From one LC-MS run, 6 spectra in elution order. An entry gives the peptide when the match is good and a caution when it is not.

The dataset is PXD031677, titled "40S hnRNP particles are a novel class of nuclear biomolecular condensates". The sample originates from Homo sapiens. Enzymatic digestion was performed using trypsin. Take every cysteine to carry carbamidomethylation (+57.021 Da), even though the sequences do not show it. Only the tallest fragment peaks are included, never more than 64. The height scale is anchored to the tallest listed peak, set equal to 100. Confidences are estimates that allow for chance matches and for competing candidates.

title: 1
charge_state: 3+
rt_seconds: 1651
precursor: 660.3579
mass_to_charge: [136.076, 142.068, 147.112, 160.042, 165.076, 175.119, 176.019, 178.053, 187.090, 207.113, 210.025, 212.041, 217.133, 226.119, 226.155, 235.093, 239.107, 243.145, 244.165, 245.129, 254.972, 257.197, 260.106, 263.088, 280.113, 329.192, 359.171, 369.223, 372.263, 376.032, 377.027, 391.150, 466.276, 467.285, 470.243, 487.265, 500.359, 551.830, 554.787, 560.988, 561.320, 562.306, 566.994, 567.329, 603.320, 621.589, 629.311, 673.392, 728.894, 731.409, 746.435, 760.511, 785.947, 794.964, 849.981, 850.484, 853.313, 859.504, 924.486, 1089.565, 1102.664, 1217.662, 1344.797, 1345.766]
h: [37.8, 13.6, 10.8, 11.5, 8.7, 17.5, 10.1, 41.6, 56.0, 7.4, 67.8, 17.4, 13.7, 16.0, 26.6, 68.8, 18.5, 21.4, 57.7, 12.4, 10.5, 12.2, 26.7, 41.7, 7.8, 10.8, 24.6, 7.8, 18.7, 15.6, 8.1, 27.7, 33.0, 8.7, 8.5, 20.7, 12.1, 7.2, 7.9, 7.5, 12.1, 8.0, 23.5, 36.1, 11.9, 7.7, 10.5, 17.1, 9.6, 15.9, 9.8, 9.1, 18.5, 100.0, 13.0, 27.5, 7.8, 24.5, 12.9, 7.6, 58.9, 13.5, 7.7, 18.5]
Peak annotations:
147.112 y1
244.165 y2
372.263 y3
500.359 y4
760.511 y6
1102.664 y10
551.830 y10^2+
1344.797 y12
746.435 y13^2+
794.964 y14^2+
263.088 b2
391.150 b3
226.155 y2-H2O
785.947 y14-H2O^2+
849.981 y15-H2O^2+
850.484 y15-NH3^2+
235.093 a2
359.171 int PFN
487.265 int PFNK
Call: MMQPFNKPSGTFIKKPK [0.99]
Error: -0.7 ppm; Share of listed intensity explained: 42%

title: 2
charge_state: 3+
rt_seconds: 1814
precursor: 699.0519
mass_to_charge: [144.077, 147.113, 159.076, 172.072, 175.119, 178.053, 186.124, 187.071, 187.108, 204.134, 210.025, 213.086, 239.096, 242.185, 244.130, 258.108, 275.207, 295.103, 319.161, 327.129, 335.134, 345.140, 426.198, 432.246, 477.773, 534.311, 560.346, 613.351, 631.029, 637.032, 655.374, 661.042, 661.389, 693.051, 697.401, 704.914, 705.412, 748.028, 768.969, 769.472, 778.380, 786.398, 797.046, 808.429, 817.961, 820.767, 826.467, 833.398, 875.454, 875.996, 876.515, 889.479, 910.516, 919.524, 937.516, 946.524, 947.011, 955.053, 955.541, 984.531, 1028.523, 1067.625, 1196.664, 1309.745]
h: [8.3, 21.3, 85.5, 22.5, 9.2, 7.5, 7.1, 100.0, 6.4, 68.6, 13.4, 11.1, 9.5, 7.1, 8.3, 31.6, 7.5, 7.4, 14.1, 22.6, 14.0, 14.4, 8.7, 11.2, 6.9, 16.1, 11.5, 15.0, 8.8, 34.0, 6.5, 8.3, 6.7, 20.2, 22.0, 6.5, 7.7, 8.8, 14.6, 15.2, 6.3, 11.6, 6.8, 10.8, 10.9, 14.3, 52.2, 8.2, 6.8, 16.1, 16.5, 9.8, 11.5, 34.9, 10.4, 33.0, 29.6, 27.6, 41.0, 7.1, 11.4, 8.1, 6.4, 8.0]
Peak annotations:
147.113 y1
204.134 y2
319.161 y3
432.246 y4
560.346 y5
697.401 y6
477.773 y8^2+
1067.625 y9
534.311 y9^2+
1196.664 y10
1309.745 y11
655.374 y11^2+
704.914 y12^2+
768.969 y13^2+
826.467 y14^2+
875.996 y15^2+
919.524 y16^2+
613.351 y16^3+
955.053 y17^2+
637.032 y17^3+
187.071 b2
258.108 b3
345.140 b4
786.398 b8
1028.523 b10
946.524 b17^2+
186.124 y2-H2O
187.108 y2-NH3
808.429 y7-H2O
937.516 y8-NH3
817.961 y14-NH3^2+
910.516 y16-H2O^2+
327.129 b4-H2O
426.198 b5-H2O
159.076 a2
693.051 precursor-H2O^3+
242.185 int LK
244.130 int DK
705.412 y12^2+ isotope
769.472 y13^2+ isotope
Call: DAASVDKVLELKEHKLDGK [0.99]
Error: +0.9 ppm; Share of listed intensity explained: 74%

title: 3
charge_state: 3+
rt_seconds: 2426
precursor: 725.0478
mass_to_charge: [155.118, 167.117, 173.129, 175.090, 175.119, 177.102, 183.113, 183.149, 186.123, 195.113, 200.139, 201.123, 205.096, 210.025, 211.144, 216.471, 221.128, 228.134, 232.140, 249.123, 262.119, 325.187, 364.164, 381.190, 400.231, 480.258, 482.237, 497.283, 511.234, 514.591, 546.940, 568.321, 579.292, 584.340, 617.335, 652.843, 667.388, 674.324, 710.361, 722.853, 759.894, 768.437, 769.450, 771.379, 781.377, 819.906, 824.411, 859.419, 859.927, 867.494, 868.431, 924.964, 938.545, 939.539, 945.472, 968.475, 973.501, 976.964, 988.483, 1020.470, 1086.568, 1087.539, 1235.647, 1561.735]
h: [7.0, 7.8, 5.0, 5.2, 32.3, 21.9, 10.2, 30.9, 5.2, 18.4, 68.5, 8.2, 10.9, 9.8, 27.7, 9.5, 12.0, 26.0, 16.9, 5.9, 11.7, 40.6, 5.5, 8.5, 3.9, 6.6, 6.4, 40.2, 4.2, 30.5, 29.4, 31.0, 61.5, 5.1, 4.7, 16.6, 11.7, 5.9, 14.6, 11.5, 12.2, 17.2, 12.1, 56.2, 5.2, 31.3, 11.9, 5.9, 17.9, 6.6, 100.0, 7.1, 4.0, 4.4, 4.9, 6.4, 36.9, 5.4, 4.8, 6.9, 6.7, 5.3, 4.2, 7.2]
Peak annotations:
175.119 y1
674.324 y12^2+
722.853 y13^2+
771.379 y14^2+
819.906 y15^2+
868.431 y16^2+
973.501 y18^2+
228.134 b2
325.187 b3
859.419 y16-H2O^2+
859.927 y16-NH3^2+
200.139 a2
167.117 int PP-CO
183.149 int LP-CO
195.113 int PP
211.144 int LP
Call: NLPLPPPPPPRGGDLMAYDR [0.90]
Error: +3.0 ppm; Share of listed intensity explained: 48%

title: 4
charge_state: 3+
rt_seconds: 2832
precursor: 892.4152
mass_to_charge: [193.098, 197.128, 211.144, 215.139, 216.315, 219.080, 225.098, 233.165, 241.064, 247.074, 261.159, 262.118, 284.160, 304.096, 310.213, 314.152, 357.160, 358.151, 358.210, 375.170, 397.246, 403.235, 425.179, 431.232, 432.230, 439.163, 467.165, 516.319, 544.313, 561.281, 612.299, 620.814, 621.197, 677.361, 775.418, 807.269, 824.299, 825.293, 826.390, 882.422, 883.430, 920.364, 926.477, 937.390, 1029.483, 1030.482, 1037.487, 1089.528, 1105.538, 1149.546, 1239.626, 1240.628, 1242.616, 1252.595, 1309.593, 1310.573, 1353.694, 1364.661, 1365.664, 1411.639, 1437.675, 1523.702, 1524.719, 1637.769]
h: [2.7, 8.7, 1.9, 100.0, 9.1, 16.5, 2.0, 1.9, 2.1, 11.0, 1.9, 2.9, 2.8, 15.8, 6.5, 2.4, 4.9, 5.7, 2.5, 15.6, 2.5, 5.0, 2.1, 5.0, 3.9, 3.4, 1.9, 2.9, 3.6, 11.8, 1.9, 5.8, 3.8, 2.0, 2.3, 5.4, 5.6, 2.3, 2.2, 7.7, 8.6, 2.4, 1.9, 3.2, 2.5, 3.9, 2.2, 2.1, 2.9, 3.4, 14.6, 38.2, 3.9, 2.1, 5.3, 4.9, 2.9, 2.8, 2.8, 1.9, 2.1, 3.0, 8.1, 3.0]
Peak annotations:
215.139 y2
375.170 y3
1523.702 y12
926.477 y15^2+
247.074 b2
304.096 b3
467.165 b4
824.299 b7
937.390 b8
882.422 b15^2+
197.128 y2-H2O
357.160 y3-H2O
621.197 b6-NH3
807.269 b7-NH3
920.364 b8-NH3
219.080 a2
439.163 a4
262.118 int NF
358.151 int GNW
425.179 int NFY
612.299 int PQEEK
Call: DMGYGNWISKPQEEKNFYLCPV [0.90]
Error: +1.6 ppm; Share of listed intensity explained: 52%

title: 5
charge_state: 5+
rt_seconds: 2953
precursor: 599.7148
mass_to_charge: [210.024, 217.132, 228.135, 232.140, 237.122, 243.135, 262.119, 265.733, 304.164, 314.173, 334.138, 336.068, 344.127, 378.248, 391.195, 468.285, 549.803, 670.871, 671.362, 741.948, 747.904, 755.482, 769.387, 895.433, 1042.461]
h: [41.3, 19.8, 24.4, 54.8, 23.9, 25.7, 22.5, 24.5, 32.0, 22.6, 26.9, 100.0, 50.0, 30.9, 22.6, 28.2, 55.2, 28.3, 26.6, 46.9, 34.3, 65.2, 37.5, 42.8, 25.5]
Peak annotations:
755.482 y6
378.248 y6^2+
549.803 y9^2+
670.871 y11^2+
895.433 b7
314.173 int IEA
334.138 int FGE
344.127 int PMD
Call: IREYFGEFGEIEAIELPMDPKLNKR [0.60]

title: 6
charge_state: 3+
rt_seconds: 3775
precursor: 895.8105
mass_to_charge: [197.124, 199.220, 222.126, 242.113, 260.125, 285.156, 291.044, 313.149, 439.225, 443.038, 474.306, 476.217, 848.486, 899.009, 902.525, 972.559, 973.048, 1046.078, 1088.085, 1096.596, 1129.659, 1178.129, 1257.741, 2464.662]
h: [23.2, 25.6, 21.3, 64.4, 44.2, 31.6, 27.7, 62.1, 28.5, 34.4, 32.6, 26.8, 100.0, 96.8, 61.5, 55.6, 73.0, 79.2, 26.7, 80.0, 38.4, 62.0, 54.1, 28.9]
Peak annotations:
474.306 y4
902.525 y8
1129.659 y10
1257.741 y11
848.486 y15^2+
899.009 y16^2+
972.559 y17^2+
1046.078 y18^2+
1096.596 y19^2+
1178.129 y20^2+
260.125 b3
1088.085 y19-NH3^2+
242.113 b3-H2O
313.149 b4-H2O
476.217 b5-H2O
439.225 int PNNI
Call: TGTAYTFFTPNNIKQVSDLISVLR [0.90]
Error: -2.9 ppm; Share of listed intensity explained: 77%